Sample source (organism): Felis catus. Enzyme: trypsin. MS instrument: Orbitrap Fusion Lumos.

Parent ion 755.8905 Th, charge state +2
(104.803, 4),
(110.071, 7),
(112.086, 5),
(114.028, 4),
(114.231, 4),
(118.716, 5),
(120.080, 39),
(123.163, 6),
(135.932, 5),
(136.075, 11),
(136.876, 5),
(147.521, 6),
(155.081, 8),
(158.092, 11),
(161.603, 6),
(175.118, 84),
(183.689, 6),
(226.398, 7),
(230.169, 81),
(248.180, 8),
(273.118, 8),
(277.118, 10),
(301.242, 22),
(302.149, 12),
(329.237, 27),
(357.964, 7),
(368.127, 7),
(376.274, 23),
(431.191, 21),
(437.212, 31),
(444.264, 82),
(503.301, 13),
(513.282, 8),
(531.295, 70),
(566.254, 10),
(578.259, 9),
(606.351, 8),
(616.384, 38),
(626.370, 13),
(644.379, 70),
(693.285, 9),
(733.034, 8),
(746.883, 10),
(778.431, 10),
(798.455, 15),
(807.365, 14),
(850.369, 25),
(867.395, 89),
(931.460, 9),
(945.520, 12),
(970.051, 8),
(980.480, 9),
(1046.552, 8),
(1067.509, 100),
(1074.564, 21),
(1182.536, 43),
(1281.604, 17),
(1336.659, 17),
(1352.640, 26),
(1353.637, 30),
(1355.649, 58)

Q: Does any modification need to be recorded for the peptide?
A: Yes. Present: a TMT 6/10/11-plex tag on the N-terminus.

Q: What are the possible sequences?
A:
1. (+229.16)-VDSIPGFEFDR: firm

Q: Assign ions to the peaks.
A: {"112.086": "imm(R-NH3)", "120.080": "imm(F)", "155.081": "internal PG", "158.092": "y1-NH3+", "175.118": "y1+", "230.169": "whole tag", "273.118": "y2-NH3+", "277.118": "internal FE", "301.242": "a1+", "302.149": "internal PGF", "329.237": "b1+", "431.191": "internal PGFE", "437.212": "y3+", "444.264": "b2+", "503.301": "a3+", "513.282": "b3-H2O+", "531.295": "b3+", "566.254": "y4+", "578.259": "internal PGFEF", "616.384": "a4+", "626.370": "b4-H2O+", "644.379": "b4+", "693.285": "internal PGFEFD", "746.883": "precursor-H2O++", "798.455": "b6+", "850.369": "y7-NH3+", "867.395": "y7+", "945.520": "b7+", "980.480": "y8+", "1067.509": "y9+", "1074.564": "b8+", "1182.536": "y10+", "1336.659": "b10+"}